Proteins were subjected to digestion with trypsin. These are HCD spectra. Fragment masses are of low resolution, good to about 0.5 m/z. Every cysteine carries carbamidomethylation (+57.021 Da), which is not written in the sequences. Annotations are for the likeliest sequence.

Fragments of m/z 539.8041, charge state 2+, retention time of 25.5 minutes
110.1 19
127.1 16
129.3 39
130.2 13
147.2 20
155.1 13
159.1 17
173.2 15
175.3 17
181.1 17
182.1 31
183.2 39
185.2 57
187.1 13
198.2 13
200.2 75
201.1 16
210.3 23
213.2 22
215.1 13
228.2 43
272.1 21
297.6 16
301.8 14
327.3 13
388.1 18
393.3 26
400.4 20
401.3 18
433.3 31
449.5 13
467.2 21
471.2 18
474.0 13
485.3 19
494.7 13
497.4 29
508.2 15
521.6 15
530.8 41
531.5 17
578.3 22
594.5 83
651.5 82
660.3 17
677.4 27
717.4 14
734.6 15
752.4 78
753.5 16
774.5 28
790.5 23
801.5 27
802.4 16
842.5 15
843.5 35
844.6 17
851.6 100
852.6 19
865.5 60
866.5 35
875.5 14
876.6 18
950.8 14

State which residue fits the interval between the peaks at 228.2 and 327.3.
A difference of 99.1 is observed; it matches valine (V), residue mass 99.1.

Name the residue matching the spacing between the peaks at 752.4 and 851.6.
The separation is 99.2, consistent with valine (V) at residue mass 99.1.

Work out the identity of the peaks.
175.3 is y1 | 497.4 is y4 | 594.5 is y5 | 651.5 is y6 | 752.4 is y7 | 851.6 is y8 | 228.2 is b2 | 327.3 is b3 | 485.3 is b5 | 210.3 is b2-H2O | 200.2 is a2 | 876.6 is a9 | 400.4 is y3 or a4 | 530.8 is precursor-H2O++ | 753.5 is y7 isotope | 852.6 is y8 isotope

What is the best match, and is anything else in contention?
QVVTGPPPQR - 0.99

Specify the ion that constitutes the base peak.
At m/z 851.6: y8, corresponding to the last 8 residues (VTGPPPQR), charge 1+.

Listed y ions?
y1, y4, y5, y6, y7 and y8.